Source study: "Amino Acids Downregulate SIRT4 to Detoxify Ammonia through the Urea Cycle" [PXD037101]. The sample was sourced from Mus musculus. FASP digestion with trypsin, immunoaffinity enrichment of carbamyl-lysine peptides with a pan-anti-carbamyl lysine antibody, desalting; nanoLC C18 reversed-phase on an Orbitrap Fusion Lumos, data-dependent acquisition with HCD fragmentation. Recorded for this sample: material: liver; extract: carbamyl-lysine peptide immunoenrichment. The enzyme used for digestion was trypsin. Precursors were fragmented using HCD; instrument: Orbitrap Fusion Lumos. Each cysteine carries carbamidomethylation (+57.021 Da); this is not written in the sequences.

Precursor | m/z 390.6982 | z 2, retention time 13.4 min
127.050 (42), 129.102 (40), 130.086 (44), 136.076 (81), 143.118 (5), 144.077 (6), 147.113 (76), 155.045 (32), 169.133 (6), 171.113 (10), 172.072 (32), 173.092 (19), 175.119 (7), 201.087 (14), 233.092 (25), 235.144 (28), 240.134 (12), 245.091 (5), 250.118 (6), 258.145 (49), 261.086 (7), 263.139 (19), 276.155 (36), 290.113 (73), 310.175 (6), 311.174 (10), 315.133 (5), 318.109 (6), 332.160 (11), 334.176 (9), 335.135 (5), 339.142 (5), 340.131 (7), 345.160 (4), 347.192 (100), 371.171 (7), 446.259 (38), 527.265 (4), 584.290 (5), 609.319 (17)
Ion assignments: 147.113 y1, 276.155 y2, 347.192 y3, 446.259 y4, 609.319 y5, 172.072 b2, 335.135 b3, 129.102 y1-H2O, 130.086 y1-NH3, 258.145 y2-H2O, 155.045 b2-NH3, 318.109 b3-NH3, 144.077 a2, 143.118 internal VA-CO, 171.113 internal VA, 173.092 internal AE-CO, 201.087 internal AE, 235.144 internal YV-CO, 263.139 internal YV, 334.176 internal YVA, 136.076 immonium Y
Top candidate: GNYVAEK
Reliability: secure, 99%
PTMs: none
Elemental formula: C34H53N9O12
Calculated mass: 779.3814 Da
Matched intensity: 73%
Bonds covered: 5 of 6
Observed mass: 779.382 Da
Order taken from the database: G1-N2